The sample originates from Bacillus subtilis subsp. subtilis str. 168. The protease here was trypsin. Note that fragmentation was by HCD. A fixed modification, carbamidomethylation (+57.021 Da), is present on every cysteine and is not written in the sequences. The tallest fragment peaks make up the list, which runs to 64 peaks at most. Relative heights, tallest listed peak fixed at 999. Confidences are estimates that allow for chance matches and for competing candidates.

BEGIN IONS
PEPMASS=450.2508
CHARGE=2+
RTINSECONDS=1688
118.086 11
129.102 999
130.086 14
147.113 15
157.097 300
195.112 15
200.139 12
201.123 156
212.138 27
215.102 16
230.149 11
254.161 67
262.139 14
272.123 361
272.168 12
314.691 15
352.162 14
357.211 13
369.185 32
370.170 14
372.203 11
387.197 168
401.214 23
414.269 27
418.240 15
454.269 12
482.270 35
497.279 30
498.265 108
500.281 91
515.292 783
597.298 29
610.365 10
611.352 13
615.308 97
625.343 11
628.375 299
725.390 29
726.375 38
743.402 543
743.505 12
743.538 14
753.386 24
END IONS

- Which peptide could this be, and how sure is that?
  * GVDIPRDK: 99%

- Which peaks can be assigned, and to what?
  a2 at 129.102 | y4 at 515.292 | y6 at 743.402 | b3 at 272.123 | b2 at 157.097 | y5 at 628.375 | y4-NH3 at 498.265 | int(PR) at 254.161 | y6-NH3 at 726.375 | int(DIPR) at 482.270 | int(PRD) at 369.185 | y4-H2O at 497.279 | y6-H2O at 725.390 | b7 at 753.386 | y3-NH3 at 401.214 | int(VD) at 215.102 | y3 at 418.240 | y1 at 147.113 | y5^2+ at 314.691 | y2 at 262.139 | y1-NH3 at 130.086 | y5-NH3 at 611.352 | y6^2+ at 372.203 | y5-H2O at 610.365

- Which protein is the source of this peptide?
  Small ribosomal subunit protein uS13 (rpsM, P20282), residues 6 to 13.

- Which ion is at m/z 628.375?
  For m/z 628.375, the assignment is y5: the last 5 residues (IPRDK), charge 1+.

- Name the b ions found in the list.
  b2, b3 and b7.

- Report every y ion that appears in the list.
  y1, y2, y3, y4, y5 and y6.